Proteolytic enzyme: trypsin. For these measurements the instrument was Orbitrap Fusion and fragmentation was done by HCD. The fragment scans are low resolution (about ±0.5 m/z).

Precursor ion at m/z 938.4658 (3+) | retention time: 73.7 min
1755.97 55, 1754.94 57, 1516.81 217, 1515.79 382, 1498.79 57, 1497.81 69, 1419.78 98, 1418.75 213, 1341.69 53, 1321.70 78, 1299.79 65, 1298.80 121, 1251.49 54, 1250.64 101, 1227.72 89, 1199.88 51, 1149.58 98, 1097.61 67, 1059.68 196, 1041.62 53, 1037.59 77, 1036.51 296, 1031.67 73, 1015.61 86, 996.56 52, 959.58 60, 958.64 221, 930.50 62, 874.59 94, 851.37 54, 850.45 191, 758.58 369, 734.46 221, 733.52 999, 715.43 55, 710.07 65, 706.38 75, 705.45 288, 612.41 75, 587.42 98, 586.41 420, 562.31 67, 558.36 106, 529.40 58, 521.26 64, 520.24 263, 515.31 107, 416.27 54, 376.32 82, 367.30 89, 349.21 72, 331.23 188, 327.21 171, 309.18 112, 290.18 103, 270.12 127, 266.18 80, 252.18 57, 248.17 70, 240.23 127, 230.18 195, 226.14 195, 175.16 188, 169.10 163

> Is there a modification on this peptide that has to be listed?
Yes, as follows: a TMT 6/10/11-plex tag on the N-terminus.

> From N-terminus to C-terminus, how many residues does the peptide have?
The peptide has 26 residues.

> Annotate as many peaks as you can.
* 175.16 = y1
* 290.18 = y2
* 331.23 = b1
* 367.30 = b5++
* 515.31 = b3
* 520.24 = y4
* 521.26 = y4 13C
* 558.36 = a4
* 586.41 = b4
* 587.42 = b4 13C
* 705.45 = a5
* 710.07 = y14++
* 715.43 = b5-H2O
* 733.52 = b5
* 734.46 = b5 13C
* 758.58 = y15++
* 850.45 = y8
* 851.37 = y8 13C
* 958.64 = b7
* 959.58 = b7 13C
* 1031.67 = a8
* 1036.51 = y10
* 1037.59 = y10 13C
* 1059.68 = b8
* 1149.58 = y11
* 1227.72 = b10
* 1250.64 = y12
* 1251.49 = y12 13C
* 1298.80 = b11
* 1299.79 = b11 13C
* 1321.70 = y13
* 1418.75 = y14
* 1419.78 = y14 13C
* 1497.81 = y15-H2O
* 1515.79 = y15
* 1516.81 = y15 13C
* 1754.94 = y18
* 1755.97 = y18 13C

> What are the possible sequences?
{"(tmt)-TPSAFPQTPAAPPATLGEGSADTEDR": "99%"}

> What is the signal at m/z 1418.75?
What appears at m/z 1418.75 is y14, namely the last 14 residues (PATLGEGSADTEDR), charge 1+.

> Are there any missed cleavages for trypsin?
Missed cleavages: none.

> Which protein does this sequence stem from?
Histone-lysine N-methyltransferase EHMT1 (EHMT1, Q9H9B1), residues 164 to 189.

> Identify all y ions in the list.
y1, y2, y4, y8, y10, y11, y12, y13, y14, y15 and y18.